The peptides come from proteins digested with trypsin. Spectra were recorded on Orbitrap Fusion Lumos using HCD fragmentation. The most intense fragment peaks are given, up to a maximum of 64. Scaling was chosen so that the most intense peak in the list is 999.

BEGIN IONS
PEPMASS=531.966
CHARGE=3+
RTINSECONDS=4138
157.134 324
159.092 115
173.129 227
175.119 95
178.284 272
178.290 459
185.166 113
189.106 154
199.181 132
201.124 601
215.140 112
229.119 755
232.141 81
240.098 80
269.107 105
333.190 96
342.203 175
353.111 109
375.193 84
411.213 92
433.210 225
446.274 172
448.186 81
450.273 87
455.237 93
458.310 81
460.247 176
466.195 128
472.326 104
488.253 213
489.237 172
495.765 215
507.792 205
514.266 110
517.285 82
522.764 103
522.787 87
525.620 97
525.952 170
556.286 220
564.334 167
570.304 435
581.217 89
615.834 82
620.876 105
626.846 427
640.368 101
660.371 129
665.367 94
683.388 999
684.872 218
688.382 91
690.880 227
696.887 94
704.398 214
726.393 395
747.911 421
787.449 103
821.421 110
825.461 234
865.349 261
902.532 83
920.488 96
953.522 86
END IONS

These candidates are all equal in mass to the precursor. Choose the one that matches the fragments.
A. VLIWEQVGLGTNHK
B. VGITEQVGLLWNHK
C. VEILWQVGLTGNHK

The answer is C, VEILWQVGLTGNHK. For the b and y ions, the match counts are 5 for A, 1 for B and 11 for C.

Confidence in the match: 99%
Peak identities: 159.092 -> imm(W), 201.124 -> a2, 215.140 -> int. LT, 229.119 -> b2, 342.203 -> b3, 455.237 -> y4, 556.286 -> y5, 570.304 -> y10++, 626.846 -> y11++, 683.388 -> y12++, 726.393 -> y7, 747.911 -> y13++, 825.461 -> y8, 953.522 -> y9